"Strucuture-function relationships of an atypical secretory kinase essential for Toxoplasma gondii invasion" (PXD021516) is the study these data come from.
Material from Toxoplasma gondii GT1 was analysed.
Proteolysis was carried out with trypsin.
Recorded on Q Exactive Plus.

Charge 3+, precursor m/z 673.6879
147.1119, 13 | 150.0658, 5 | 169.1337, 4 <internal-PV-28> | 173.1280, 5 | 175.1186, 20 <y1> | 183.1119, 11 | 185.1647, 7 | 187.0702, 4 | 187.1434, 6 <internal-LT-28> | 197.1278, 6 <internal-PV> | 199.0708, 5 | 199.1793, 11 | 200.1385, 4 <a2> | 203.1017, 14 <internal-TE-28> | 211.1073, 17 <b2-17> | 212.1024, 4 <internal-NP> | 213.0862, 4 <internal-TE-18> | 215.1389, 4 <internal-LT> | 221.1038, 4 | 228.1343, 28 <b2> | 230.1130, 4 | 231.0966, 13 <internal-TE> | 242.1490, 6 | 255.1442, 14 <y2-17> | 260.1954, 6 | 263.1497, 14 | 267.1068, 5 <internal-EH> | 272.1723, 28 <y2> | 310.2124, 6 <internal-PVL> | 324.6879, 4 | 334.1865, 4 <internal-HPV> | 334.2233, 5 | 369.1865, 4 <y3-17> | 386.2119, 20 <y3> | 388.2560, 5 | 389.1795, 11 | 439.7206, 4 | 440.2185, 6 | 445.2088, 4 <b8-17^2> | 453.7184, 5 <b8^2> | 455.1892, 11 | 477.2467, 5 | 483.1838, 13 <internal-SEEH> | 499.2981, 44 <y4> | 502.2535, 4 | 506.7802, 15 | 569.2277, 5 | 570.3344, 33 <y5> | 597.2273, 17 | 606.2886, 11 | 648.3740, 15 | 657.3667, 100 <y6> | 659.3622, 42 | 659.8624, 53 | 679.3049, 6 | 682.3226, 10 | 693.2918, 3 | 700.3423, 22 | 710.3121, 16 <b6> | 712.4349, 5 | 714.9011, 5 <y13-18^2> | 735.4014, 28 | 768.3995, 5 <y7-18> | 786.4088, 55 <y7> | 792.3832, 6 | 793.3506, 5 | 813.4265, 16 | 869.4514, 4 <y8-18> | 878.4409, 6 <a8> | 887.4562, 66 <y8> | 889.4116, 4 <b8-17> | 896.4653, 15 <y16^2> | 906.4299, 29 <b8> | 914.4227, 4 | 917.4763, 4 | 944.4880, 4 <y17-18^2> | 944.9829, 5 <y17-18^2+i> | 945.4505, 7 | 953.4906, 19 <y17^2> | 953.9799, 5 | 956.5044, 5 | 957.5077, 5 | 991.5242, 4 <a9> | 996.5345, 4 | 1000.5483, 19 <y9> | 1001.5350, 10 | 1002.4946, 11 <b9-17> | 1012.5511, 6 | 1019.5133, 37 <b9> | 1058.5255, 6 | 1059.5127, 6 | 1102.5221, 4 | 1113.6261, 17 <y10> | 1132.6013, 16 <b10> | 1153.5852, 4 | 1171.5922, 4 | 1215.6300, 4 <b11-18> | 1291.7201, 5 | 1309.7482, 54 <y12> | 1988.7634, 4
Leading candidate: INSEEHPVLLTESALNPR
Certainty: high
Modifications: none
Formula: C87H143N25O30
Cleavages seen: 13 of 17
Source protein: Actin-related protein ARP1 (TGGT1_248630, A0A125YU21)
Protein positions: 104-121
Precursor neutral mass: 2018.042 Da
Residues the ladder does not order: S3-H6, P7-V8